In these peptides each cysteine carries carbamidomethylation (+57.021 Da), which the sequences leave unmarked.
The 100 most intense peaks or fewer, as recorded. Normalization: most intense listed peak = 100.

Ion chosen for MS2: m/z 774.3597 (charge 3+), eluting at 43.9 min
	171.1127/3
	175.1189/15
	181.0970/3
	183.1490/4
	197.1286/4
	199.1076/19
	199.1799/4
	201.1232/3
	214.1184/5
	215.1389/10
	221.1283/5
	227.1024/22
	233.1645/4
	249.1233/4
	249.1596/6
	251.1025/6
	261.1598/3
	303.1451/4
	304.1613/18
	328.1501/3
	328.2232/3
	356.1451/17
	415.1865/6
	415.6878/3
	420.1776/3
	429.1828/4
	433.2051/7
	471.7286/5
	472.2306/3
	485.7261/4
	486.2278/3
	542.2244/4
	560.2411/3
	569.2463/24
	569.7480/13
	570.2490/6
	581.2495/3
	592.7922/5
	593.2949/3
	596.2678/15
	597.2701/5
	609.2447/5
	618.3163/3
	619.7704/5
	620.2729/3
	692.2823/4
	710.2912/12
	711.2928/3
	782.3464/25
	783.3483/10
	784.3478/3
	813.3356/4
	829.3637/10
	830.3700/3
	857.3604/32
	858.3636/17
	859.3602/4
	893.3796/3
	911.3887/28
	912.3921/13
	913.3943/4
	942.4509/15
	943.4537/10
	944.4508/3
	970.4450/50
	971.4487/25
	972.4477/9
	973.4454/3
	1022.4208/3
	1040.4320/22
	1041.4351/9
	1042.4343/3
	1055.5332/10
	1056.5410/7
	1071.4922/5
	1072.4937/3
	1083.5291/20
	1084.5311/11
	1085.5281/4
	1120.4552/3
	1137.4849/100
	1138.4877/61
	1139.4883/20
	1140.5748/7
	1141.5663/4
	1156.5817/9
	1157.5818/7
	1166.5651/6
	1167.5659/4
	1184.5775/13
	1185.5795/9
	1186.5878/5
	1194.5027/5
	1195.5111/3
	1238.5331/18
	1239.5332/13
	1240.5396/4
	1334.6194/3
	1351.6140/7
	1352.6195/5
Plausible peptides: {"YRCETFLLTPEEWYEER": "confident"}
Chemical formula: C105H149N25O33S
Error: +4.4 ppm
Matched intensity: 92%
Cleavages seen: 13 of 16
Source protein: Beta-1,4-mannooligosaccharide phosphorylase (RIL182_01100, C7G6G1)
Residues: 262-278
Measured neutral mass: 2320.057 Da
Order not shown by the fragments: Y1-E4
Peak assignments:
- 171.1127: TP-CO internal
- 175.1189: y(1)
- 181.0970: TP-H2O internal
- 197.1286: LT-H2O internal
- 199.1076: TP internal
- 215.1389: LT internal
- 221.1283: TF-CO internal
- 227.1024: PE internal
- 233.1645: FL-CO internal
- 249.1233: TF internal
- 261.1598: FL internal
- 303.1451: b(2)-NH3
- 304.1613: y(2)
- 328.1501: TPE internal
- 328.2232: LLT internal
- 356.1451: PEE internal
- 420.1776: b(6)-H2O++
- 429.1828: b(6)++
- 433.2051: y(3)
- 485.7261: b(7)++
- 486.2278: b(7)++ 13C
- 542.2244: PEEW internal
- 560.2411: y(8)-H2O++
- 569.2463: y(8)++
- 569.7480: y(8)++ 13C
- 570.2490: y(8)++ 13C2
- 581.2495: a(4)
- 592.7922: b(9)++
- 593.2949: b(9)++ 13C
- 596.2678: y(4)
- 597.2701: y(4) 13C
- 609.2447: b(4)
- 619.7704: y(9)++
- 620.2729: y(9)++ 13C
- 692.2823: b(5)-H2O
- 710.2912: b(5)
- 711.2928: b(5) 13C
- 782.3464: y(5)
- 783.3483: y(5) 13C
- 784.3478: y(5) 13C2
- 829.3637: a(6)
- 830.3700: a(6) 13C
- 857.3604: b(6)
- 858.3636: b(6) 13C
- 859.3602: b(6) 13C2
- 893.3796: y(6)-H2O
- 911.3887: y(6)
- 912.3921: y(6) 13C
- 913.3943: y(6) 13C2
- 942.4509: a(7)
- 943.4537: a(7) 13C
- 944.4508: a(7) 13C2
- 970.4450: b(7)
- 971.4487: b(7) 13C
- 972.4477: b(7) 13C2
- 973.4454: b(7) 13C3
- 1022.4208: y(7)-H2O
- 1040.4320: y(7)
- 1041.4351: y(7) 13C
- 1042.4343: y(7) 13C2
- 1055.5332: a(8)
- 1056.5410: a(8) 13C
- 1083.5291: b(8)
- 1084.5311: b(8) 13C
- 1085.5281: b(8) 13C2
- 1120.4552: y(8)-NH3
- 1137.4849: y(8)
- 1138.4877: y(8) 13C
- 1139.4883: y(8) 13C2
- 1156.5817: a(9)
- 1157.5818: a(9) 13C
- 1166.5651: b(9)-H2O
- 1167.5659: b(9)-H2O 13C
- 1184.5775: b(9)
- 1185.5795: b(9) 13C
- 1186.5878: b(9) 13C2
- 1238.5331: y(9)
- 1239.5332: y(9) 13C
- 1240.5396: y(9) 13C2
- 1351.6140: y(10)
- 1352.6195: y(10) 13C

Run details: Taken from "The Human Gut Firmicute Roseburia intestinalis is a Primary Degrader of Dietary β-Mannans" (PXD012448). The sample was obtained from Roseburia intestinalis L1-82. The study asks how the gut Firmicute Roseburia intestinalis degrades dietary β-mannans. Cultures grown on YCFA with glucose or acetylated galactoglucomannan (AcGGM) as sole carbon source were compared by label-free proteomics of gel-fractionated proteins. Recorded for this sample: strain: L1-82; genome: PRJNA30005; medium: YCFA with 0.5% acetylated galactoglucomannan; time: mid-exponential phase. Protease for the digest: trypsin. Data were collected with HCD fragmentation on Q Exactive.